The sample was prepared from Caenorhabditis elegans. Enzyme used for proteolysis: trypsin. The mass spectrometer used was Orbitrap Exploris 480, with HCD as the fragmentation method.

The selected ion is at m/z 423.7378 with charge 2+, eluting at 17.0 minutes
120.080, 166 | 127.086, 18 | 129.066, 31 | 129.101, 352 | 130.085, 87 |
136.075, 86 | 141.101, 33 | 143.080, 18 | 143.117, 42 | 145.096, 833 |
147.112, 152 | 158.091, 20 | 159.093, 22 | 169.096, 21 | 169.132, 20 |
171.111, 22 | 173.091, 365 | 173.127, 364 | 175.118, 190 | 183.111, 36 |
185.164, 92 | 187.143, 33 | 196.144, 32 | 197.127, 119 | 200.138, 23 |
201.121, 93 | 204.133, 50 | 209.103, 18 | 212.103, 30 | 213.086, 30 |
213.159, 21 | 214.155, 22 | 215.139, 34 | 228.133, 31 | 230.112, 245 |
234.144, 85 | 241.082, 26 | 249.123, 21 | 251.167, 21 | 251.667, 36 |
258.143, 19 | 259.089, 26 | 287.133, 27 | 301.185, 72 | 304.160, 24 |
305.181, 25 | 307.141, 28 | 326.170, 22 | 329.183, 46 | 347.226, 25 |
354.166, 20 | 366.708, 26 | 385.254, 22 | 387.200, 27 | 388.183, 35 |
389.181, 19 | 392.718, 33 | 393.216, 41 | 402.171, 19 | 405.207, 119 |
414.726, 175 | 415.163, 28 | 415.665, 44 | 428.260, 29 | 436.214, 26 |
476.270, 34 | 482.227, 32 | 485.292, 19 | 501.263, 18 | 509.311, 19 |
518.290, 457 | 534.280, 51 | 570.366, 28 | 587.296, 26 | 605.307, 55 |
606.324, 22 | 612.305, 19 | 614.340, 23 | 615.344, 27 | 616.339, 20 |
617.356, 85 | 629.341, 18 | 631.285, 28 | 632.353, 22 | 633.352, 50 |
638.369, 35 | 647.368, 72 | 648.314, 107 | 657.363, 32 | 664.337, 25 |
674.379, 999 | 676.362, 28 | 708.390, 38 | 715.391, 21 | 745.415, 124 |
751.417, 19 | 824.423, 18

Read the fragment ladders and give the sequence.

In neutral form, the 2+ precursor at m/z 423.7378 has a mass of 845.461 Da.

y ions, from the C-terminus, starting at water plus a proton (19.018):
y1 175.118: +156.100 = R
y2 304.160: +129.042 = E
y3 405.207: +101.047 = T
y4 518.290: +113.083 = L/I
y5 617.356: +99.066 = V
y6 674.379: +57.023 = G
y7 745.415: +71.036 = A
Going from the last y ion to the whole peptide (MH+): 101.05 = T

From a start of one proton (1.007), the b ions read from the N-terminal end:
b2 173.091: +172.084 = a gap, perhaps A + T
b3 230.112: +57.021 = G
b4 329.183: +99.071 = V

The assignment is TAGVLTER, and calculation gives its mass as 845.461 Da. These steps cannot tell L from I.

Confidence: 0.99
Fragment annotation: y1 at 175.118 | y2 at 304.160 | y3 at 405.207 | y4 at 518.290 | y5 at 617.356 | y6 at 674.379 | y7 at 745.415 | b2 at 173.091 | b3 at 230.112 | b4 at 329.183 | y1-17 at 158.091 | y2-17 at 287.133 | y3-18 at 387.200 | y3-17 at 388.183 | y4-17 at 501.263 | b3-18 at 212.103 | a2 at 145.096 | a4 at 301.185 | parent-18^2 at 414.726 | internal-AG at 129.066 | internal-VL-28 at 185.164 | internal-LT-28 at 187.143 | internal-LT-18 at 197.127 | internal-VL at 213.159 | internal-LT at 215.139 | internal-AGV at 228.133